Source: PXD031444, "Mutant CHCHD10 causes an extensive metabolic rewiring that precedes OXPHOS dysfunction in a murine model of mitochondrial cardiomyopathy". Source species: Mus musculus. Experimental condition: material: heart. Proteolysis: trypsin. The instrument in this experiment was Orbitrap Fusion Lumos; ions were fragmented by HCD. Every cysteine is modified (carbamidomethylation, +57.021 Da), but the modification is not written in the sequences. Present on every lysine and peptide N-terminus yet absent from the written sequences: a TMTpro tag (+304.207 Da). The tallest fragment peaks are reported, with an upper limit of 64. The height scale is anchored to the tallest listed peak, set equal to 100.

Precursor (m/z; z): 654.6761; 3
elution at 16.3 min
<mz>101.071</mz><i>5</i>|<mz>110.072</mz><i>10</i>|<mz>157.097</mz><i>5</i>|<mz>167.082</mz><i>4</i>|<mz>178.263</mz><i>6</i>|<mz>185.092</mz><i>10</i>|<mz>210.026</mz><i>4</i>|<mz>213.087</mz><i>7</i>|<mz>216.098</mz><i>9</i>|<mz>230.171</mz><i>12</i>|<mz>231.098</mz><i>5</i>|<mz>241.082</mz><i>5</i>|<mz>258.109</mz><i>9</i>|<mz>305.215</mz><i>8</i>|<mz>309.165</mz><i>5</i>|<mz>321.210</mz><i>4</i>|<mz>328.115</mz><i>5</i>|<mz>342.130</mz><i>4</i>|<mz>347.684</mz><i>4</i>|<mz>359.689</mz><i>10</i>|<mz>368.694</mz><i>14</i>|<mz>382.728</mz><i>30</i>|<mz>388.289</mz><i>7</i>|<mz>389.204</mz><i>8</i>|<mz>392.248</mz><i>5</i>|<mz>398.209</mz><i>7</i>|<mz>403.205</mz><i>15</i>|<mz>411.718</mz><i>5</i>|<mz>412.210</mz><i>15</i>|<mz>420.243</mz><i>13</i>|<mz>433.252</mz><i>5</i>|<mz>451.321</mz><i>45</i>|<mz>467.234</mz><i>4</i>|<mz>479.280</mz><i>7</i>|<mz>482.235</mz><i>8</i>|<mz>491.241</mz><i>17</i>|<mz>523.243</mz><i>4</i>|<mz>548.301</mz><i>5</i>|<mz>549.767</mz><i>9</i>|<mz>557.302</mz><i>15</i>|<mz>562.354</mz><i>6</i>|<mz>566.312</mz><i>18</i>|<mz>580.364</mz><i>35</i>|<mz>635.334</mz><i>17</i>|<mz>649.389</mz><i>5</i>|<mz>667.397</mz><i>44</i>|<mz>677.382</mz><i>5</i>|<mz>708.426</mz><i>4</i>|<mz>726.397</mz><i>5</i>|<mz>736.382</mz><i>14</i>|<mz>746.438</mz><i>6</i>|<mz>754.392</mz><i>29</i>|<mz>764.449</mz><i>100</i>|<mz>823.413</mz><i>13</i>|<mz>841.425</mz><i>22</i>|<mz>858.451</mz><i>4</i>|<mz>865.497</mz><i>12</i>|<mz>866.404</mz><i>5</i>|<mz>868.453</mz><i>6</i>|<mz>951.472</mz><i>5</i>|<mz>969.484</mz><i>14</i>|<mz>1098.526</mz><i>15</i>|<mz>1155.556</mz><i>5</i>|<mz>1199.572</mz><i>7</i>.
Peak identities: 451.321 = y1 +K; 580.364 = y2 +E; 708.426 = y3 +Q; 868.453 = y4 +C; 420.243 = b1 +D; 557.302 = b2 +H; 347.684 = b3 2+ +H; 398.209 = b4 2+ +T; 491.241 = b6 2+ +AD; 562.354 = y2-H2O; 389.204 = b4-H2O 2+; 482.235 = b6-H2O 2+; 392.248 = a1; 101.071 = Q immonium; 110.072 = H immonium; 305.215 = cleaved tag
Putative peptide: DHHTADLCQEK
Reliability: 0.99
Lower-ranked matches: -
PTMs: only the fixed ones; Chemical formula: C70[13C]14H134N20[15N]4O27S; Calculated monoisotopic mass: 1960.9922 Da; Intensity explained: 26%; Source protein: Protein-glutamine gamma-glutamyltransferase 2 (Tgm2, P21981)